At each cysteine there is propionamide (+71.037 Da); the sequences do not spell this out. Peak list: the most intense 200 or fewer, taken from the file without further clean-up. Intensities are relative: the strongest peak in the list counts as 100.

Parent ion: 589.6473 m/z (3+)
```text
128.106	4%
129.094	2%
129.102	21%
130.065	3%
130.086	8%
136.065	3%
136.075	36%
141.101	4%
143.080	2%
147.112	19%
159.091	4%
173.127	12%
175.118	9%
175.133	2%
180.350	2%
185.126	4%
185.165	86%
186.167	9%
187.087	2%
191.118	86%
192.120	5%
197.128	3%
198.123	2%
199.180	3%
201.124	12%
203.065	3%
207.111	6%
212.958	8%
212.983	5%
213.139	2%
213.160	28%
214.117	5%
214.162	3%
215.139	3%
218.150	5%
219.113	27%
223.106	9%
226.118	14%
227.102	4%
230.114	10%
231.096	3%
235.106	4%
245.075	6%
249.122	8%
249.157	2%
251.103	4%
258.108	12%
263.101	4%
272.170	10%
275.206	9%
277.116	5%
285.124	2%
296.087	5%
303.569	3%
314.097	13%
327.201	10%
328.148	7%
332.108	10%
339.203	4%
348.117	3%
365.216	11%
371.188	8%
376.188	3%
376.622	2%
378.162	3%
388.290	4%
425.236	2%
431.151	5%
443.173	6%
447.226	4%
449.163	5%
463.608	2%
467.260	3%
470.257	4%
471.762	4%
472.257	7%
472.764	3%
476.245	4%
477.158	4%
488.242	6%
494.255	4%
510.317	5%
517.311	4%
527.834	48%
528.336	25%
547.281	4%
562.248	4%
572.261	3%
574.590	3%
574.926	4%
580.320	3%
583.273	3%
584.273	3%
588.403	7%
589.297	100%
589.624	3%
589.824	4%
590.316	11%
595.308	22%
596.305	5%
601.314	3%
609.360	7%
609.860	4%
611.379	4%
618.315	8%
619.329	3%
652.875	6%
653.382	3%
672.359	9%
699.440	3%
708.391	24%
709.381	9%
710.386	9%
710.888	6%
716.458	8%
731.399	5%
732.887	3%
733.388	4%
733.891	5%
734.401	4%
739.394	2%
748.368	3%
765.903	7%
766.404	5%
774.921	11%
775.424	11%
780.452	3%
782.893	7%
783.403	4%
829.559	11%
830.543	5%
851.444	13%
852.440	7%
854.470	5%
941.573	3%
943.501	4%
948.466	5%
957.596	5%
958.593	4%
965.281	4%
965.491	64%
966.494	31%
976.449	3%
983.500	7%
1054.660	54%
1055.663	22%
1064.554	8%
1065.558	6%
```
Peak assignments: 147.11 y(1) +K; 275.21 y(2) +K; 388.29 y(3) +I; 716.46 y(6) +QSI; 829.56 y(7) +L; 957.60 y(8) +Q; 1054.66 y(9) +P; 527.83 y(9)(2+); 609.36 y(10)(2+) +Y; 652.88 y(11)(2+) +S; 710.39 y(12)(2+) +D; 774.92 y(13)(2+) +E; 219.11 b(2) +AF; 129.10 y(1)-H2O; 130.09 y(1)-NH3; 699.44 y(6)-NH3; 765.90 y(13)-H2O(2+); 191.12 a(2); 314.10 int(EDS-H2O); 332.11 int(EDS); 339.20 int(PQL); 467.26 int(PQLQ); 136.08 Imm-Y; 192.12 a(2) 13C; 528.34 y(9)(2+) 13C; 609.86 y(10)(2+) 13C; 653.38 y(11)(2+) 13C; 710.89 y(12)(2+) 13C; 766.40 y(13)-H2O(2+) 13C; 775.42 y(13)(2+) 13C; 958.59 y(8) 13C; 1055.66 y(9) 13C
What it could be: {"AFEDSYPQLQSIIKK": "99%"}
Modifications: none | Elemental formula: C81H127N19O25 | Matched intensity: 35% | Backbone bonds with an ion: 11 of 14 | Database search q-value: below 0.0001 | Taxon: Bos taurus | Precursor neutral mass: 1765.920 Da

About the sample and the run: The sample was prepared from Bos taurus. The sample: strain: German Holstein; material: kidney cortex and medulla; medium: total mixed ration, 15% crude protein. Protease for the digest: trypsin. Instrument of acquisition: Q Exactive HF.